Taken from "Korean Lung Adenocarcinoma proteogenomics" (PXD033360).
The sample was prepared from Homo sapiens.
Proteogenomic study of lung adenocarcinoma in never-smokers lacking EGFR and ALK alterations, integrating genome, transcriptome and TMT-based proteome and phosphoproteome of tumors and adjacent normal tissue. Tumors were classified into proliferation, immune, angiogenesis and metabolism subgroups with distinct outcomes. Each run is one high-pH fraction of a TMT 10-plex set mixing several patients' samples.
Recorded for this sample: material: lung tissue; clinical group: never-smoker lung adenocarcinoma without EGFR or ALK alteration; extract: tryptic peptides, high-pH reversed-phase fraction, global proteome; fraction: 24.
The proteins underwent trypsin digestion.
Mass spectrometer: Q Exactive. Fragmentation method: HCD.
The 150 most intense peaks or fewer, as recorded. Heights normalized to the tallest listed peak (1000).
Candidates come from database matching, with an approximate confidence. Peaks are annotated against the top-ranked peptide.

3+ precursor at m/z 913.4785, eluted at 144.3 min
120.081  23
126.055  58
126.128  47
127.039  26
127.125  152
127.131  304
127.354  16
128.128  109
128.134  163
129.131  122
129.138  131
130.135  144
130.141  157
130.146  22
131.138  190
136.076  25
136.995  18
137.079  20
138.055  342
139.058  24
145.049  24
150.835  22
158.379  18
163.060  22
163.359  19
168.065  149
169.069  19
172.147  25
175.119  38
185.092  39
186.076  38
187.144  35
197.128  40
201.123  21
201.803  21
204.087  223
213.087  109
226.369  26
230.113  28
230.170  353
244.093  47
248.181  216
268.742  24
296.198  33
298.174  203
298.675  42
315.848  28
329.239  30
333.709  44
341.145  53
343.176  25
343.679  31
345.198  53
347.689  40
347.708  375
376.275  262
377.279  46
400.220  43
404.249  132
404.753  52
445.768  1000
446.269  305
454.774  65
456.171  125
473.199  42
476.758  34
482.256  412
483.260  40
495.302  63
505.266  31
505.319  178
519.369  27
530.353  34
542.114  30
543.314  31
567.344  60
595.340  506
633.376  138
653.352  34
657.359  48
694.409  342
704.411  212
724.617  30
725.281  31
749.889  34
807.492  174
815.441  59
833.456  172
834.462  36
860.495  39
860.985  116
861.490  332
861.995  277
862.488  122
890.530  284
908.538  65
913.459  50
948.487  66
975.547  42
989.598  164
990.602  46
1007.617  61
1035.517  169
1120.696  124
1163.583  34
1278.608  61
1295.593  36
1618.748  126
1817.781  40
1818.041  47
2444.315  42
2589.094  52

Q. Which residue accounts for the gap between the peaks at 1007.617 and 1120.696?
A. The gap is 113.079, which matches leucine or isoleucine (L/I), residue mass 113.084.

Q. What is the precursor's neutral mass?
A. 2737.414 Da. Working: subtract the proton mass 1.00728 from the m/z, then multiply by 3.

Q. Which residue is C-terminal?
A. Residue: lysine (K).

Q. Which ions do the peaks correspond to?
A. y1 +K[TMT6plex] 376.275, y2 +E 505.319, y3 +Q 633.376, y4 +A 704.411, y5 +E 833.456, y6 +D 948.487, y7 +S 1035.517, y8 +Q 1163.583, y9 +D 1278.608, y12 +PDQ 1618.748, b1 +[TMT6plex]-D 345.198, b2 +H 482.256, b3 +I 595.340, b3++ 298.174, b4 +V 694.409, b4++ 347.708, b5 +L 807.492, b5++ 404.249, b6 +T 908.538, b6++ 454.774, b7 +V 1007.617, b8 +L 1120.696, y5-H2O 815.441, b6-H2O 890.530, b6-H2O++ 445.768, b7-H2O 989.598, b7-H2O++ 495.302, a3 567.344, int PD-CO 185.092, int TV 201.123, int PD 213.087, int DQ 244.093, int PDQ 341.145, int PDQD 456.171, tag ion 230.170, reporter ion 126.128, reporter ion 127.125, reporter ion 127.131, reporter ion 128.128, reporter ion 128.134, reporter ion 129.131, reporter ion 129.138, reporter ion 130.135, reporter ion 130.141, reporter ion 130.146, reporter ion 131.138, b3++ isotope 298.675, y1 isotope 377.279, b5++ isotope 404.753, b6-H2O++ isotope 446.269, b2 isotope 483.260, y5 isotope 834.462, b7-H2O isotope 990.602

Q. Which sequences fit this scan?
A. {"[TMT6plex]-DHIVLTVLPDQDQSDEAQEK[TMT6plex]": "very high"}